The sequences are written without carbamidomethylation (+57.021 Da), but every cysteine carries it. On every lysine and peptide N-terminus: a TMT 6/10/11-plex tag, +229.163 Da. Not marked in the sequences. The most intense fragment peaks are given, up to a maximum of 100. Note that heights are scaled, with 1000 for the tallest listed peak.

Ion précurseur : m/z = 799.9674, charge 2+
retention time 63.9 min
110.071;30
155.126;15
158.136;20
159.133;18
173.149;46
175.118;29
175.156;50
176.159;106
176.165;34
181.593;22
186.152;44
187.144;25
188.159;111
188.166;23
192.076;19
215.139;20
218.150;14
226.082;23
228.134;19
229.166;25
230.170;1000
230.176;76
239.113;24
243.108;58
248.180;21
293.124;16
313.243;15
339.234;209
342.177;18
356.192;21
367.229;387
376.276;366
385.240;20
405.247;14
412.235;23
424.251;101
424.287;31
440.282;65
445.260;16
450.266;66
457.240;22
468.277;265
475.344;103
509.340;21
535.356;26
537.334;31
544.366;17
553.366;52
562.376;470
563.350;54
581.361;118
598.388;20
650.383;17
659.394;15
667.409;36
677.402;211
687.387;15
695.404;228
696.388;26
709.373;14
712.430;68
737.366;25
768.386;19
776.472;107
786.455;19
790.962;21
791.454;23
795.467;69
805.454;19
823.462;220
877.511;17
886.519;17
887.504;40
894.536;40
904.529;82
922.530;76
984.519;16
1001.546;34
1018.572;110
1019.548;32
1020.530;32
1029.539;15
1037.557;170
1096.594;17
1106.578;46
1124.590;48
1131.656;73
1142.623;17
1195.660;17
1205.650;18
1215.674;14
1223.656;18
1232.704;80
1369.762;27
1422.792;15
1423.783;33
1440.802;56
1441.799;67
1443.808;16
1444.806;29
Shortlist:
#1 HTLNQVDSVK	very strong, 99%
Mods: only the fixed ones | Molecular formula: C64[13C]8H121N17[15N]2O21 | Theoretical neutral mass: 1597.9194 Da | Precursor error: +0.6 ppm | Backbone bonds with an ion: 9 of 9 | Observed mass: 1597.920 Da | Residues the ladder does not order: none
Explained peaks:
y1	376.276
y2	475.344
y3	562.376
y4	677.402
y5	776.472
y6	904.529
y7	1018.572
y8	1131.656
y9	1232.704
b1	367.229
b2	468.277
b3	581.361
b4	695.404
b5	823.462
b5 2+	412.235
b6	922.530
b7	1037.557
b8	1124.590
b9	1223.656
y3-H2O	544.366
y4-H2O	659.394
y6-H2O	886.519
y6-NH3	887.504
y7-NH3	1001.546
y9-NH3	1215.674
b2-H2O	450.266
b3-H2O	563.350
b5-H2O	805.454
b7-H2O	1019.548
b7-NH3	1020.530
b8-H2O	1106.578
b9-H2O	1205.650
a1	339.234
a2	440.282
a3	553.366
a4	667.409
a5	795.467
a6	894.536
a8	1096.594
a9	1195.660
precursor-H2O 2+	790.962
precursor-NH3 2+	791.454
int. TL-CO	187.144
int. TL	215.139
int. LN	228.134
int. NQ	243.108
int. NQV	342.177
int. LNQ	356.192
int. TLNQ	457.240
imm H	110.071
intact tag	230.170

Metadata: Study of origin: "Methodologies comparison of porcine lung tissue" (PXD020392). Sample organism: Sus scrofa domesticus. Sample details: material: lung tissue; tmt mix: control and hydrogen sulfide inhalation lung samples; fraction: fraction 4. The protease used was trypsin. Mass spectrometer Orbitrap Fusion Lumos, fragmentation HCD.